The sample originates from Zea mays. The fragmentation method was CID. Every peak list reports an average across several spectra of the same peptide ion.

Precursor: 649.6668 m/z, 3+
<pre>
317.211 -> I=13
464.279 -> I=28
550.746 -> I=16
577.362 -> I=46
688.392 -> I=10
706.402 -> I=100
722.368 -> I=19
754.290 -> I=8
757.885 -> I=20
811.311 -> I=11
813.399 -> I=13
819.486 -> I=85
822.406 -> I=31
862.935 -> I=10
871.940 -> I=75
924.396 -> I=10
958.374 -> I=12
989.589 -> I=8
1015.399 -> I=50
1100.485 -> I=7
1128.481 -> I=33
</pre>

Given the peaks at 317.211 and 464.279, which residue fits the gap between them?
A gap of 147.068 fits phenylalanine (F), residue mass 147.068.

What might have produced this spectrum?
#1 GFVEAHSDDGLLEIFGLK (very high)

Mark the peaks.
| m/z | ion |
|---|---|
| 706.402 | y6 |
| 819.486 | y7 |
| 871.940 | y16^2+ |
| 1015.399 | b10 |
| 577.362 | y5 |
| 1128.481 | b11 |
| 822.406 | y15^2+ |
| 464.279 | y4 |
| 757.885 | y14^2+ |
| 722.368 | y13^2+ |
| 813.399 | y15-18^2+ |
| 317.211 | y3 |
| 958.374 | b9 |
| 688.392 | y6-18 |
| 862.935 | y16-18^2+ |
| 989.589 | y9 |
| 1100.485 | a11 |

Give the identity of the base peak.
m/z: 706.402 | Ion: y6 | Description: the last 6 residues (EIFGLK), charge 1+